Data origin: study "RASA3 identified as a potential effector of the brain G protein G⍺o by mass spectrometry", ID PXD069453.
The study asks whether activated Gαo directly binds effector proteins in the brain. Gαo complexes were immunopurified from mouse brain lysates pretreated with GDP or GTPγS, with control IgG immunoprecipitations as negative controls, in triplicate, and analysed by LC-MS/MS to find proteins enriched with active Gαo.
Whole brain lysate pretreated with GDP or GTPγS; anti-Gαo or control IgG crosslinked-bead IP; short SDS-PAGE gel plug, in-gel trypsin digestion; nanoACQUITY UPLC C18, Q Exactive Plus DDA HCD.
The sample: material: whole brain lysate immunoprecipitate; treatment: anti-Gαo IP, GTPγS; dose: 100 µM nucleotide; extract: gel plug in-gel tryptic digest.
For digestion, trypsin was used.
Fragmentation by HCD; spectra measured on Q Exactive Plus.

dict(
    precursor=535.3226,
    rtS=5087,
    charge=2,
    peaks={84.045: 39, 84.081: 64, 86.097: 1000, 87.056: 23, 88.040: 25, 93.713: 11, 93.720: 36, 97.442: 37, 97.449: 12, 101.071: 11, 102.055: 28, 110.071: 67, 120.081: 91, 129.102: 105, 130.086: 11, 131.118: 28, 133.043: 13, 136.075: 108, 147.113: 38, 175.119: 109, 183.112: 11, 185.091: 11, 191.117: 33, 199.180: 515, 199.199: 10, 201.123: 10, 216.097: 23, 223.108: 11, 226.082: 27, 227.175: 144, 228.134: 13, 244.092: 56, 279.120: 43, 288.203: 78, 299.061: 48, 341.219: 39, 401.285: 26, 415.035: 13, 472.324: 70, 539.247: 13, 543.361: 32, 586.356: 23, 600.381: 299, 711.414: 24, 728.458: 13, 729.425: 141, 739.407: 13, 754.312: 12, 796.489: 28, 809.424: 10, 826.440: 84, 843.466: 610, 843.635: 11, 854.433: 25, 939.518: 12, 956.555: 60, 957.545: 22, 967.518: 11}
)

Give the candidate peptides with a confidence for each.
  IINEGAAILR, probability 99%

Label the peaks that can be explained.
Imm-E-H2O 84.05, Imm-L/I 86.10, Imm-N 87.06, Imm-E 102.06, y1 175.12, a2 199.18, int(NE-CO) 216.10, int(NE-H2O) 226.08, b2 227.18, int(IN) 228.13, int(NE) 244.09, y2 288.20, b3 341.22, y3 401.29, y4 472.32, y5 543.36, y6 600.38, y7-H2O 711.41, y7 729.43, y8-NH3 826.44, y8 843.47, y9-NH3 939.52, y9 956.56

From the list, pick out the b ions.
b2 and b3.

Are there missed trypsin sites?
Missed cleavages: none.

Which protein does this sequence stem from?
Serine/threonine-protein phosphatase 2B catalytic subunit beta isoform (Ppp3cb, P48453), residues 73 to 82.